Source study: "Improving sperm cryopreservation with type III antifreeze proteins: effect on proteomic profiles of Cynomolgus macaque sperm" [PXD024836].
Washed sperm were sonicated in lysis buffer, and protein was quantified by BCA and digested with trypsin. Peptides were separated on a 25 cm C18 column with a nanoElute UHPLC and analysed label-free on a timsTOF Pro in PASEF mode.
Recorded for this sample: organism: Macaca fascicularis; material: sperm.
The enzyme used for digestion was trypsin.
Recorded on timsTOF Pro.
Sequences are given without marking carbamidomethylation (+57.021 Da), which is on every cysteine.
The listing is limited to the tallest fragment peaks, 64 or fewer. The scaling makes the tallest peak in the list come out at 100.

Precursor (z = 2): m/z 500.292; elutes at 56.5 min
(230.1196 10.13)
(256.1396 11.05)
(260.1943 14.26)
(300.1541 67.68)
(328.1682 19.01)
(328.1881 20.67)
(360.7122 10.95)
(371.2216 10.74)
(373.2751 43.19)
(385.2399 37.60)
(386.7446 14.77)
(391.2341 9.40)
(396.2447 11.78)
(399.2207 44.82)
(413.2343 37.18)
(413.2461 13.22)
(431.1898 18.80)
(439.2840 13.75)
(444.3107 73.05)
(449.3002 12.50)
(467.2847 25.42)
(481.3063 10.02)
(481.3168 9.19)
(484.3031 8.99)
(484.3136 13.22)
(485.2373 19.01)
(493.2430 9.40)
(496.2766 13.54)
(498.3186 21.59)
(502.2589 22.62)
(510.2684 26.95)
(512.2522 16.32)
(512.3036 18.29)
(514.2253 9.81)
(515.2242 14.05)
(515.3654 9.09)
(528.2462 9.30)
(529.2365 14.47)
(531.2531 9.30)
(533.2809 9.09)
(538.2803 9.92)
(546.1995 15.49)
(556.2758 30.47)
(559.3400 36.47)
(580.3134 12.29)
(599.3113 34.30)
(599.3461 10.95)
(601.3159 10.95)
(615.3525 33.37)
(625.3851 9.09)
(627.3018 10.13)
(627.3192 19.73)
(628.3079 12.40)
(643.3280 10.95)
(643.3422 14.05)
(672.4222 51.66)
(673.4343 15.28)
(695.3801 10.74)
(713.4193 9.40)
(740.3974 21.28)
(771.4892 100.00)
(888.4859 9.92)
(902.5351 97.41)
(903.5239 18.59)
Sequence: PMVLDALIK
Match confidence: 99%
Next best: none in contention
Modifications: none | Molecular formula: C46H82N10O12S | Matched intensity: 47% | Bond coverage: 7 of 8 | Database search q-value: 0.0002 | Cleavage: one end was not made by the enzyme | Residues the ladder does not order: I8-K9
Peak assignments: 260.1943 = y2; 373.2751 = y3; 444.3107 = y4; 559.3400 = y5; 672.4222 = y6; 771.4892 = y7; 902.5351 = y8; 328.1682 = b3; 556.2758 = b5; 627.3192 = b6; 740.3974 = b7; 300.1541 = internal LDA; 399.2207 = internal VLDA; 413.2343 = internal LDAL